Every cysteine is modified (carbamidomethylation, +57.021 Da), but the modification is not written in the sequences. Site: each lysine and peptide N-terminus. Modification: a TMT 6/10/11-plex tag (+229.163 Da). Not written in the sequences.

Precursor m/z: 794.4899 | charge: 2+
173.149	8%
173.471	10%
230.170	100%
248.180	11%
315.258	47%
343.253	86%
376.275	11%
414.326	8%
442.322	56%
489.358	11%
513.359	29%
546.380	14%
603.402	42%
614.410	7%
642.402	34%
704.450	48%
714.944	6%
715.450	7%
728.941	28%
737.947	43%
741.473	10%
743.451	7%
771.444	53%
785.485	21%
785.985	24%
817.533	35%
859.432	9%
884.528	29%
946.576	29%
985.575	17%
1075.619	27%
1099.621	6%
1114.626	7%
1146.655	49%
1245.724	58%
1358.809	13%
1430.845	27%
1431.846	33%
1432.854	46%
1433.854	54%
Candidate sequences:
  IVAEELTGGKL - almost certain
Modified residues: only the fixed ones; Calculated monoisotopic mass: 1586.9649 Da; Explained intensity: 75%; Bond coverage: 10 of 10; Species: Chaetomium thermophilum; Precursor neutral mass: 1586.965 Da; Order not shown by the fragments: none
Peak assignments: 230.170 (intact tag), 315.258 (a1), 343.253 (b1), 414.326 (a2), 442.322 (b2), 489.358 (y2), 513.359 (b3), 546.380 (y3), 603.402 (y4), 614.410 (a4), 642.402 (b4), 704.450 (y5), 728.941 (b10++), 743.451 (a5), 771.444 (b5), 785.485 (precursor-H2O++), 785.985 (precursor-H2O++ iso1), 817.533 (y6), 884.528 (b6), 946.576 (y7), 985.575 (b7), 1075.619 (y8), 1099.621 (b9), 1146.655 (y9), 1245.724 (y10)

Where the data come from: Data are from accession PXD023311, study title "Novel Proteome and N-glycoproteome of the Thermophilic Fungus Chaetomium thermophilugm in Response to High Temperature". The sample originates from Thermochaetoides thermophila. Peptides were produced with trypsin as the protease. Fragmentation by HCD; spectra measured on Q Exactive Plus.